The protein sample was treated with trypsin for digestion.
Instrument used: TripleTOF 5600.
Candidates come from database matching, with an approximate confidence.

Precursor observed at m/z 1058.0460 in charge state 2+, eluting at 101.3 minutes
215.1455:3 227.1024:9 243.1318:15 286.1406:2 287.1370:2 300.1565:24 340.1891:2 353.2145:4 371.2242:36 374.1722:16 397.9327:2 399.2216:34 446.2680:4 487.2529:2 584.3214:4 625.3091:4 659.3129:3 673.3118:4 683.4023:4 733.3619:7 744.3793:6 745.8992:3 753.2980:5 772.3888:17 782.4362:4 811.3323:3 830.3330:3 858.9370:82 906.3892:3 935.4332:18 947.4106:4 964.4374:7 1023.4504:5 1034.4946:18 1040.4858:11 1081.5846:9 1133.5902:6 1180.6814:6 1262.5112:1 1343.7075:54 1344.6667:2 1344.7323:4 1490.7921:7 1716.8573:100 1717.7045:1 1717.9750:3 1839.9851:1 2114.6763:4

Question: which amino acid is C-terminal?
K, that is, lysine.

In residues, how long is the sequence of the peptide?
20 amino acid residues.

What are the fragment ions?
y(16) = 1716.8573 | y(16)++ = 858.9370 | y(13) = 1343.7075 | y(3)-H2O = 371.2242 | b(4) = 399.2216 | b(3) = 300.1565 | y(9) = 935.4332 | y(10) = 1034.4946 | b(7) = 772.3888 | int. PEF = 374.1722 | b(2) = 243.1318 | int. PE = 227.1024 | b(10) = 1081.5846 | y(7) = 733.3619 | y(14) = 1490.7921 | b(11) = 1180.6814 | y(11) = 1133.5902 | b(6) = 625.3091 | y(4) = 446.2680 | y(14)++ = 745.8992 | int. EGV = 286.1406 | int. EFPL = 487.2529

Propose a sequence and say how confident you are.
#1 IEGVPEFPLVVSDSAEGIEK: 99%

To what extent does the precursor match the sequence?
With a calculated m/z of 1058.0464, the error comes to -0.4 ppm.

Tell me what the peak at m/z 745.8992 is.
The peak at m/z 745.8992 is y(14)++: the last 14 residues (FPLVVSDSAEGIEK), charge 2+.

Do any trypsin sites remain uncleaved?
No missed cleavages.